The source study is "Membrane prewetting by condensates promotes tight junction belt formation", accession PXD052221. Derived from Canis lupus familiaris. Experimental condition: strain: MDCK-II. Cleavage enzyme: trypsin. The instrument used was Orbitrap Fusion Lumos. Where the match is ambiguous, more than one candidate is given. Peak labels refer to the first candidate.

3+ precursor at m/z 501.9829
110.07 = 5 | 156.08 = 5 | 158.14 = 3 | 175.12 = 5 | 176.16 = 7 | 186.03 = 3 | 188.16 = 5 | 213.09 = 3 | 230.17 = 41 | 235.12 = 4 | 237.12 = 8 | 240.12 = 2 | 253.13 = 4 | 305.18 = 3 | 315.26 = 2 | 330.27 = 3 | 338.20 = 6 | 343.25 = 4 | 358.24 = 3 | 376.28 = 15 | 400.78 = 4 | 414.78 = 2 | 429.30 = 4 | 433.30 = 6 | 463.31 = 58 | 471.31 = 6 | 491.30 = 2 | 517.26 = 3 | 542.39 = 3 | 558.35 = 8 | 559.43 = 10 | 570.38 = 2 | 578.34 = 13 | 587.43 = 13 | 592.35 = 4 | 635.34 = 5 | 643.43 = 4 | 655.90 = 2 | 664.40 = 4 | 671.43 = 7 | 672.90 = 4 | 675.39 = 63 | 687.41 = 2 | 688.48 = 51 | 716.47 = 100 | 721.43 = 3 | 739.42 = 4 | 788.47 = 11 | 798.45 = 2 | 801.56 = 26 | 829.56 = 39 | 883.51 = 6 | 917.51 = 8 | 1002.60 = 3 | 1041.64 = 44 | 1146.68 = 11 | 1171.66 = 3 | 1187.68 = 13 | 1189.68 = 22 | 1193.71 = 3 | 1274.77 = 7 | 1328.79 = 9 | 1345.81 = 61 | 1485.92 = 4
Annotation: y1 +K[+229.1629] = 376.28 | y2 +S = 463.31 | y3 +D = 578.34 | y4 +P = 675.39 | y4++ = 338.20 | y5 +L = 788.47 | y6 +E = 917.51 | b1 +[+229.1629]-K[+229.1629] = 587.43 | b2 +E = 716.47 | b3 +L = 829.56 | b5 +PD = 1041.64 | a1 = 559.43 | a2 = 688.48 | a3 = 801.56 | int PD = 213.09 | whole tag = 230.17
Sequence: [+229.1629]-K[+229.1629]ELPDSK[+229.1629]
Confidence in the match: 0.99
Runners-up: none in contention
Molecular formula: C59[13C]12H121N12[15N]3O19 | Matched intensity: 63% | Bonds covered: 6 of 6 | Neutral mass: 1502.927 Da | Order not shown by the fragments: none